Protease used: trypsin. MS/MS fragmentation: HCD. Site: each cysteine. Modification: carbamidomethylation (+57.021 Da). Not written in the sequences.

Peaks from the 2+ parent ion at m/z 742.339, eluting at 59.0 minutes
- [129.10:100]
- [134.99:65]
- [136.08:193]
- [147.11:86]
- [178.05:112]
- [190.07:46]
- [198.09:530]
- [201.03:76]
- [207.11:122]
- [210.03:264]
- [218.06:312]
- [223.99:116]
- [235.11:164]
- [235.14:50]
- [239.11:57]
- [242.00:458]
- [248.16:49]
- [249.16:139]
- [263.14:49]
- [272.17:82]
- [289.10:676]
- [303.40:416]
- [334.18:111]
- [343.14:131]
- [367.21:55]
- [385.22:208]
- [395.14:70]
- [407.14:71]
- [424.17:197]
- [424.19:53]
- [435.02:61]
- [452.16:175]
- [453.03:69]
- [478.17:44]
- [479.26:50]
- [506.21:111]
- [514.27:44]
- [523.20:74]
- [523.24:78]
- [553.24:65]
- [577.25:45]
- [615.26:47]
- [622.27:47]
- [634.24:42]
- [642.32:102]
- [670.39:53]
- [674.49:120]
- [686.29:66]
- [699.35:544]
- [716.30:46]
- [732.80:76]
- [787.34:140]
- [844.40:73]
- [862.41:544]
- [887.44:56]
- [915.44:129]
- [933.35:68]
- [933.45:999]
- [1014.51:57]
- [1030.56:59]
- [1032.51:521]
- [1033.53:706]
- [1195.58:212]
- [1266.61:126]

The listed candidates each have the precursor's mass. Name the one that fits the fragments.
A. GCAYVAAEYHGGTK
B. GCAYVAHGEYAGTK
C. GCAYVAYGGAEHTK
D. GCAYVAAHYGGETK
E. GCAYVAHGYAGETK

C, that is, GCAYVAYGGAEHTK. Matching the b and y ions to the spectrum gives 11 for A, 11 for B, 15 for C, 11 for D and 11 for E.

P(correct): 99%
Annotated peaks: 129.10 is y1-18, 136.08 is imm. Y, 147.11 is y1, 190.07 is a2, 207.11 is int(AY-28), 218.06 is b2, 235.11 is int(AY), 235.14 is int(YV-28), 239.11 is int(HT), 248.16 is y2, 263.14 is int(YV), 289.10 is b3, 334.18 is int(AYV), 367.21 is y3-18, 385.22 is y3, 395.14 is int(CAY), 424.17 is a4, 452.16 is b4, 514.27 is y4, 622.27 is b6, 642.32 is y6, 699.35 is y7, 844.40 is y8-18, 862.41 is y8, 915.44 is y9-18, 933.45 is y9, 1014.51 is y10-18, 1032.51 is y10, 1195.58 is y11, 1266.61 is y12